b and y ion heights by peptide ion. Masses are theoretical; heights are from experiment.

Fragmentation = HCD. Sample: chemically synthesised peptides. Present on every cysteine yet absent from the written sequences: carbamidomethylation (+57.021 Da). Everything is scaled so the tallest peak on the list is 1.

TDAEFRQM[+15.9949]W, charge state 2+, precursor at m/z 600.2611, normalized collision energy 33
205.097 (I=0.13) <y1>
217.082 (I=1.00) <b2>
288.119 (I=0.28) <b3>
352.133 (I=0.07) <y2>
392.184 (I=0.01) <y5++>
417.162 (I=0.07) <b4>
424.698 (I=0.03) <b7++>
456.705 (I=0.01) <y6++>
480.191 (I=0.02) <y3>
492.224 (I=0.01) <y7++>
498.216 (I=0.01) <b8++>
564.230 (I=0.01) <b5>
636.292 (I=0.20) <y4>
783.361 (I=0.47) <y5>
848.390 (I=0.30) <b7>
912.403 (I=0.28) <y6>
983.440 (I=0.38) <y7>
995.425 (I=0.08) <b8>
1098.467 (I=0.09) <y8>

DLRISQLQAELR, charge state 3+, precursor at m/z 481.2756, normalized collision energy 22
175.119 (I=0.04) <y1>
229.118 (I=0.03) <b2>
244.645 (I=0.03) <y4++>
288.203 (I=0.12) <y2>
293.171 (I=0.02) <b5++>
308.674 (I=0.10) <y5++>
357.201 (I=0.20) <b6++>
365.216 (I=0.12) <y6++>
385.219 (I=0.04) <b3>
413.743 (I=0.27) <b7++>
417.246 (I=0.20) <y3>
429.246 (I=0.01) <y7++>
472.762 (I=0.01) <y8++>
477.772 (I=0.17) <b8++>
488.283 (I=1.00) <y4>
498.303 (I=0.07) <b4>
513.291 (I=0.07) <b9++>
529.304 (I=0.01) <y9++>
585.336 (I=0.09) <b5>
607.354 (I=0.09) <y10++>
616.341 (I=0.75) <y5>
713.394 (I=0.84) <b6>
729.425 (I=0.17) <y6>
826.478 (I=0.27) <b7>
857.484 (I=0.01) <y7>
954.537 (I=0.03) <b8>
1025.574 (I=0.01) <b9>
1154.616 (I=0.01) <b10>

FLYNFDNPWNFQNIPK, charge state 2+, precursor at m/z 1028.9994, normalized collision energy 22
244.166 (I=1.00) <y2>
261.160 (I=0.13) <b2>
357.250 (I=0.06) <y3>
471.293 (I=0.16) <y4>
538.266 (I=0.04) <b4>
599.351 (I=0.06) <y5>
685.334 (I=0.07) <b5>
746.420 (I=0.16) <y6>
800.361 (I=0.13) <b6>
817.392 (I=0.07) <y13++>
860.462 (I=0.22) <y7>
898.923 (I=0.42) <y14++>
914.404 (I=0.20) <b7>
1143.595 (I=0.75) <y9>
1257.637 (I=0.27) <y10>
1372.664 (I=0.24) <y11>
1458.648 (I=0.05) <b11>
1519.733 (I=0.18) <y12>
1796.839 (I=0.22) <y14>
1813.833 (I=0.28) <b14>

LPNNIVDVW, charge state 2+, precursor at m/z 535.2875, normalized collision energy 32
205.097 (I=1.00) <y1>
304.166 (I=0.11) <y2>
439.230 (I=0.53) <b4>
518.261 (I=0.12) <y4>
552.314 (I=0.39) <b5>
766.409 (I=0.72) <b7>

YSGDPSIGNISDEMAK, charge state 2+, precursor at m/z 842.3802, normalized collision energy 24
147.113 (I=0.04) <y1>
218.150 (I=0.05) <y2>
251.103 (I=0.17) <b2>
308.124 (I=0.03) <b3>
349.190 (I=0.04) <y3>
423.151 (I=0.61) <b4>
478.233 (I=0.06) <y4>
520.204 (I=0.04) <b5>
593.260 (I=0.03) <y5>
607.236 (I=0.07) <b6>
631.308 (I=1.00) <y12++>
680.292 (I=0.20) <y6>
688.822 (I=0.06) <y13++>
717.332 (I=0.11) <y14++>
720.320 (I=0.26) <b7>
760.849 (I=0.08) <y15++>
777.341 (I=0.04) <b8>
793.376 (I=0.08) <y7>
891.384 (I=0.03) <b9>
907.419 (I=0.09) <y8>
964.440 (I=0.69) <y9>
1004.468 (I=0.07) <b10>
1077.525 (I=0.12) <y10>
1091.500 (I=0.01) <b11>
1164.557 (I=0.08) <y11>
1206.527 (I=0.02) <b12>
1261.609 (I=0.66) <y12>
1335.570 (I=0.01) <b13>
1376.636 (I=0.02) <y13>
1433.658 (I=0.04) <y14>
1466.610 (I=0.01) <b14>
1520.690 (I=0.01) <y15>
1537.647 (I=0.01) <b15>

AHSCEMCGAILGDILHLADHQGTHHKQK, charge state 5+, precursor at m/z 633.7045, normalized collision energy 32
147.113 (I=0.33) <y1>
209.103 (I=0.27) <b2>
275.171 (I=0.14) <y2>
293.108 (I=0.15) <b5++>
296.135 (I=0.08) <b3>
358.628 (I=0.12) <b6++>
403.266 (I=0.16) <y3>
438.643 (I=0.06) <b7++>
456.166 (I=0.14) <b4>
467.154 (I=0.10) <b8++>
482.260 (I=0.11) <y8++>
502.673 (I=0.10) <b9++>
512.931 (I=0.12) <y13+++>
540.325 (I=0.14) <y4>
550.625 (I=0.08) <y14+++>
550.789 (I=0.32) <y9++>
585.209 (I=0.89) <b5>
588.320 (I=0.18) <y15+++>
643.821 (I=0.12) <y11++>
645.670 (I=0.79) <y17+++>
677.384 (I=0.18) <y5>
683.364 (I=1.00) <y18+++>
700.363 (I=0.28) <y12++>
716.249 (I=0.37) <b6>
721.059 (I=0.17) <y19+++>
763.745 (I=0.16) <y21+++>
768.893 (I=0.40) <y13++>
825.435 (I=0.29) <y14++>
835.453 (I=0.24) <y7>
881.977 (I=0.09) <y15++>
933.301 (I=0.28) <b8>
939.490 (I=0.11) <y16++>
968.001 (I=0.53) <y17++>
975.455 (I=0.09) <b18++>
1004.338 (I=0.38) <b9>
1024.543 (I=0.32) <y18++>
1100.571 (I=0.09) <y9>

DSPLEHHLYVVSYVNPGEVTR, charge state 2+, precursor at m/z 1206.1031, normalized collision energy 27
175.119 (I=0.09) <y1>
658.352 (I=0.41) <y6>
679.305 (I=0.41) <b6>
772.395 (I=0.35) <y7>
816.363 (I=0.40) <b7>
866.954 (I=0.19) <y15++>
871.463 (I=0.26) <y8>
929.448 (I=0.35) <b8>
935.484 (I=0.38) <y16++>
1092.511 (I=0.27) <b9>
1105.074 (I=0.47) <y19++>
1121.559 (I=0.44) <y10>
1148.590 (I=1.00) <y20++>
1191.579 (I=0.36) <b10>
1220.627 (I=0.48) <y11>
1290.648 (I=0.37) <b11>
1319.695 (I=0.25) <y12>
1482.759 (I=0.57) <y13>
1595.843 (I=0.51) <y14>
1732.902 (I=0.41) <y15>

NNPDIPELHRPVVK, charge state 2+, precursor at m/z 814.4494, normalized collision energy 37
147.113 (I=0.07) <y1>
229.093 (I=0.33) <b2>
246.181 (I=0.05) <y2>
441.173 (I=0.10) <b4>
442.302 (I=0.07) <y4>
537.825 (I=0.14) <y9++>
594.367 (I=0.04) <y10++>
598.404 (I=0.07) <y5>
735.462 (I=0.09) <y6>
848.547 (I=0.12) <y7>
1074.642 (I=1.00) <y9>
1187.726 (I=0.15) <y10>
1399.806 (I=0.13) <y12>

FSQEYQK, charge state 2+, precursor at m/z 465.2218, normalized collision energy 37
147.113 (I=1.00) <y1>
275.171 (I=0.61) <y2>
438.235 (I=0.54) <y3>
567.277 (I=0.54) <y4>
695.336 (I=0.19) <y5>
782.368 (I=0.59) <y6>

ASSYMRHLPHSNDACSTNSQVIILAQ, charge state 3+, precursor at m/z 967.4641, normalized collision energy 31
147.076 (I=0.68) <y1>
218.114 (I=0.59) <y2>
331.198 (I=0.17) <y3>
444.282 (I=0.05) <y4>
784.357 (I=0.04) <b14++>
833.372 (I=0.03) <b7>
864.372 (I=0.09) <b15++>
907.888 (I=0.04) <b16++>
946.456 (I=0.33) <b8>
958.412 (I=0.11) <b17++>
1015.434 (I=0.15) <b18++>
1058.950 (I=0.14) <b19++>
1122.979 (I=0.62) <b20++>
1172.513 (I=1.00) <b21++>
1229.055 (I=0.66) <b22++>
1285.597 (I=0.41) <b23++>
1342.139 (I=0.12) <b24++>
1377.658 (I=0.03) <b25++>

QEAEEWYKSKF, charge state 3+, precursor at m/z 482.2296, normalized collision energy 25
166.086 (I=0.32) <y1>
258.108 (I=0.04) <b2>
294.181 (I=0.03) <y2>
329.146 (I=0.03) <b3>
336.689 (I=0.06) <y5++>
381.213 (I=0.07) <y3>
429.729 (I=0.21) <y6++>
494.250 (I=0.33) <y7++>
509.308 (I=0.10) <y4>
558.772 (I=0.41) <y8++>
594.290 (I=1.00) <y9++>
640.301 (I=0.16) <b10++>
658.812 (I=0.07) <y10++>
672.372 (I=0.15) <y5>
858.451 (I=0.09) <y6>
987.493 (I=0.04) <y7>

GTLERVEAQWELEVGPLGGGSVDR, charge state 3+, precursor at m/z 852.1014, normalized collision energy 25
175.119 (I=0.06) <y1>
290.146 (I=0.03) <y2>
401.203 (I=0.01) <b4>
429.227 (I=0.36) <y9++>
457.738 (I=0.18) <y10++>
476.246 (I=0.03) <y4>
492.759 (I=0.02) <b9++>
507.272 (I=0.09) <y11++>
533.268 (I=0.03) <y5>
557.304 (I=0.04) <b5>
571.794 (I=0.08) <y12++>
585.799 (I=0.08) <b10++>
590.289 (I=0.13) <y6>
628.336 (I=0.04) <y13++>
647.311 (I=0.36) <y7>
650.320 (I=0.31) <b11++>
656.373 (I=0.03) <b6>
692.857 (I=0.03) <y14++>
706.862 (I=0.23) <b12++>
760.395 (I=0.06) <y8>
771.383 (I=0.36) <b13++>
785.415 (I=0.13) <b7>
785.897 (I=0.02) <y15++>
820.918 (I=0.08) <b14++>
849.428 (I=0.11) <b15++>
849.926 (I=0.07) <y16++>
856.452 (I=0.08) <b8>
857.448 (I=0.80) <y9>
914.469 (I=1.00) <y10>
984.511 (I=0.23) <b9>
1013.537 (I=0.25) <y11>
1142.580 (I=0.12) <y12>
1170.590 (I=0.09) <b10>
1255.664 (I=0.06) <y13>
1299.633 (I=0.12) <b11>
1384.707 (I=0.03) <y14>
1412.717 (I=0.04) <b12>
1541.759 (I=0.06) <b13>
1640.828 (I=0.07) <b14>
1697.849 (I=0.07) <b15>
1698.845 (I=0.07) <y16>

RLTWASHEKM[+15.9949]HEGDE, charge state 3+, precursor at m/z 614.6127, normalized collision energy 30
148.060 (I=0.63) <y1>
263.087 (I=1.00) <y2>
426.727 (I=0.09) <b7++>
491.249 (I=0.07) <b8++>
555.296 (I=0.04) <b9++>
564.225 (I=0.08) <y9++>
628.357 (I=0.07) <b5>
697.343 (I=0.12) <b11++>
715.389 (I=0.12) <b6>
761.865 (I=0.05) <b12++>
861.341 (I=0.05) <y7>
990.383 (I=0.05) <y8>